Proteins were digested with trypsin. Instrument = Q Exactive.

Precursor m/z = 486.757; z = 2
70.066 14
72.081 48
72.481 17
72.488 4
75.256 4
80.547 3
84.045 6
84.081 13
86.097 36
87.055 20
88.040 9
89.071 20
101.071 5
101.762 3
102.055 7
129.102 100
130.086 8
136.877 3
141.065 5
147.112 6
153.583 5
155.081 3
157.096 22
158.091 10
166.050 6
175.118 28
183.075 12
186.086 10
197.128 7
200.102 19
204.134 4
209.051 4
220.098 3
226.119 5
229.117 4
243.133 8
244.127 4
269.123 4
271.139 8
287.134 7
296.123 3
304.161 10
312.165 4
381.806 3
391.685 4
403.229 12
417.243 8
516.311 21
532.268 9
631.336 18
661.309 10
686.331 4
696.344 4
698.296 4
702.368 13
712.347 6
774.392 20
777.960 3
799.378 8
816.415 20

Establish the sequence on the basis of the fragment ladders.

At charge 2+, a precursor m/z of 486.757 gives a neutral mass of 971.499 Da.

From a start of water plus a proton (19.018), the y ions read from the C-terminal end:
y1 175.118: +156.100 = R
y2 304.161: +129.043 = E
y3 403.229: +99.068 = V
y4 516.311: +113.082 = L/I
y5 631.336: +115.025 = D
y6 702.368: +71.032 = A
y7 816.415: +114.047 = N
Remaining mass between the last y ion and MH+: 156.09 = possibly R, or G + V (order not shown)

The b ions, taken from the N-terminus, build up from a proton (1.007):
b? 157.096: +156.089 = possibly R, or G + V (order not shown)
b? 271.139: +114.043 = N

That gives {156.089}NADLVER; these steps do not settle the rest. Read L as L or I.

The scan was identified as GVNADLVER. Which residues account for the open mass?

GV weighs 156.090, for the gap of 156.089.
The whole peptide comes to 971.504 Da, against 971.499 measured.

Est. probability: 0.99
Ions assigned: 72.081: imm(V) | 84.045: imm(E-H2O) | 86.097: imm(L/I) | 87.055: imm(N) | 88.040: imm(D) | 102.055: imm(E) | 129.102: a2 | 157.096: b2 | 158.091: y1-NH3 | 175.118: y1 | 186.086: int. NA | 229.117: int. DL | 271.139: b3 | 287.134: y2-NH3 | 304.161: y2 | 403.229: y3 | 516.311: y4 | 631.336: y5 | 702.368: y6 | 816.415: y7